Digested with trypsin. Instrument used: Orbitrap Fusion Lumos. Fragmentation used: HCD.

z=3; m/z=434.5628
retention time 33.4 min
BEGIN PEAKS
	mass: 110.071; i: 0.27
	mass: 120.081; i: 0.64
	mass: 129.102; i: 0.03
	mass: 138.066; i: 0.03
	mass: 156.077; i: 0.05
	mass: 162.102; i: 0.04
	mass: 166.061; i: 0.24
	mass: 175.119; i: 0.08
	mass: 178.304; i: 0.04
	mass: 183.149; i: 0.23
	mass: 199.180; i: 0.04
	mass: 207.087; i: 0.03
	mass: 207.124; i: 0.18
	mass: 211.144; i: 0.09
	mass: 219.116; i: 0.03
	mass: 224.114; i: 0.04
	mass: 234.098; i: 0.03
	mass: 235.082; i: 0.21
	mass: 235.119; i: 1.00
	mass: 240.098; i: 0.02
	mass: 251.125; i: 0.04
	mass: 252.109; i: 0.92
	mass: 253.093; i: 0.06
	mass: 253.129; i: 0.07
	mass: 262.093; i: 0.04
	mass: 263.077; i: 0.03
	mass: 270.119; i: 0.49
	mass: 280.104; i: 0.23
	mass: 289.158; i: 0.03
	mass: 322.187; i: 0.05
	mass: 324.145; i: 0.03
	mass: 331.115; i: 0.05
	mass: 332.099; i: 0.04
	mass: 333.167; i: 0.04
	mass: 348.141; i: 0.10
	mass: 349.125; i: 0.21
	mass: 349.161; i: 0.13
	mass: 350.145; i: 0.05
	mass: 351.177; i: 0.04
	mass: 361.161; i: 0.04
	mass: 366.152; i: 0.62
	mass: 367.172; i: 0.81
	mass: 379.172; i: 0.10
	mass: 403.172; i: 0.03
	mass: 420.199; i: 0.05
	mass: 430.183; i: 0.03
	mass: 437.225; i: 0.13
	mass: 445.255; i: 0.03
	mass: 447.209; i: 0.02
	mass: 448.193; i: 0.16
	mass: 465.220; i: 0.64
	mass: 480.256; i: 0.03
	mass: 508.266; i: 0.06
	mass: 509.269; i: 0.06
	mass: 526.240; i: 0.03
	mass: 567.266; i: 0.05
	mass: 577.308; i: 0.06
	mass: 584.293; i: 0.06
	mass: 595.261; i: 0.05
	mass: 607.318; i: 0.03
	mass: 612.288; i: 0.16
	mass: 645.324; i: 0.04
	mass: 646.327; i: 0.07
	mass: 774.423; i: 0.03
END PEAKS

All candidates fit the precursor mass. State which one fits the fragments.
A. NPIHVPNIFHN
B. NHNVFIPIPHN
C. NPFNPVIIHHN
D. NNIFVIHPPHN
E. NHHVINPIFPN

B
Compare the matched b and y ions: 1 for A, 9 for B, 1 for C, 2 for D and 1 for E.

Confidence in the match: almost certain, 99%
Fragment matches: 110.071 (H immonium), 120.081 (F immonium), 183.149 (int IP-CO), 207.124 (int PH-CO), 211.144 (int IP), 224.114 (a_2), 234.098 (b_2-H2O), 235.082 (b_2-NH3), 235.119 (int PH), 252.109 (b_2), 253.093 (y_2-NH3), 270.119 (y_2), 289.158 (y_5(2+)), 348.141 (b_3-H2O), 349.125 (b_3-NH3), 349.161 (y_3-H2O), 350.145 (y_3-NH3), 351.177 (int HNV), 366.152 (b_3), 367.172 (y_3), 437.225 (a_4), 445.255 (int PIPH), 447.209 (b_4-H2O), 448.193 (b_4-NH3), 465.220 (b_4), 480.256 (y_4), 508.266 (b_9-NH3(2+)), 577.308 (y_5), 584.293 (a_5), 595.261 (b_5-NH3), 612.288 (b_5)